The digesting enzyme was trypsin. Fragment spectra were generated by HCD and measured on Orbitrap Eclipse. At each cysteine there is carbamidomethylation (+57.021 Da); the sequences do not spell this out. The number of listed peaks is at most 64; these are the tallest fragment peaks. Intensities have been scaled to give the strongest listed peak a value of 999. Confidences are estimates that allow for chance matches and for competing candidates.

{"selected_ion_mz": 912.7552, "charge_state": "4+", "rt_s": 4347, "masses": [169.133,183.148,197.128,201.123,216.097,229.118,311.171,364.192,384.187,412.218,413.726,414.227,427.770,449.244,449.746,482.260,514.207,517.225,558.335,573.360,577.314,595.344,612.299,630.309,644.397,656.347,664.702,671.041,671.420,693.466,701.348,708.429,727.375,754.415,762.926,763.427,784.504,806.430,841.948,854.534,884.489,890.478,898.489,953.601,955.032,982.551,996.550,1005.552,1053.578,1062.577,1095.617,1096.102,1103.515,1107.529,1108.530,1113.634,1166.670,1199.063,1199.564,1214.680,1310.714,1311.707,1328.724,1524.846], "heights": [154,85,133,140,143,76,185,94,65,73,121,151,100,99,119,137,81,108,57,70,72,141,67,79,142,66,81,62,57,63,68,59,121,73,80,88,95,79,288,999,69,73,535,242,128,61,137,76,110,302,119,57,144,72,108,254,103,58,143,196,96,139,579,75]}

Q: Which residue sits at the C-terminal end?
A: Lysine, K.

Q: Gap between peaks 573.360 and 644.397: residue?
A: The difference is 71.037, which corresponds to alanine (A), residue mass 71.037.

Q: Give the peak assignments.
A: 573.36 is y5, 644.40 is y6 +A, 854.53 is y8 +PI, 427.77 is y8++, 953.60 is y9 +V, 1113.63 is y10 +C, 1214.68 is y11 +T, 1328.72 is y12 +N, 1524.85 is y14 +PV, 762.93 is y14++, 229.12 is b2 +DI, 517.23 is b5 +SNS, 630.31 is b6 +I, 701.35 is b7 +A, 1103.52 is b10 +KNC, 806.43 is b15++, 841.95 is b16++ +A, 898.49 is b17++ +I, 955.03 is b18++ +I, 1005.55 is b19++ +T, 1062.58 is b20++ +N, 1095.62 is y10-H2O, 1310.71 is y12-H2O, 1311.71 is y12-NH3, 656.35 is y12-NH3++, 754.42 is y14-NH3++, 612.30 is b6-H2O, 996.55 is b19-H2O++, 1053.58 is b20-H2O++, 201.12 is a2, 169.13 is int(PV-CO), 197.13 is int(PV), 216.10 is int(TN), 311.17 is int(NPV), 412.22 is int(TNPV), 482.26 is int(PIAAE), 595.34 is int(PIAAEI), 763.43 is y14++ isotope

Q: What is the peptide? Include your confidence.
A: DISNSIAKNCPKALVAIITNPVNTCVPIAAEILK
Confidence: confident

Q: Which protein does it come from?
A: Malate dehydrogenase, mitochondrial (Mdh2, Q9VEB1), residues 123 to 156.

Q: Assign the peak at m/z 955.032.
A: m/z 955.032 is assigned as b18++, that is, the first 18 residues (DISNSIAKNCPKALVAII), charge 2+.

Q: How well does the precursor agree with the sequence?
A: Calculation gives m/z 912.7520, hence an error of +3.5 ppm.

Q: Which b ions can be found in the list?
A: b2, b5, b6, b7, b10, b15, b16, b17, b18, b19 and b20.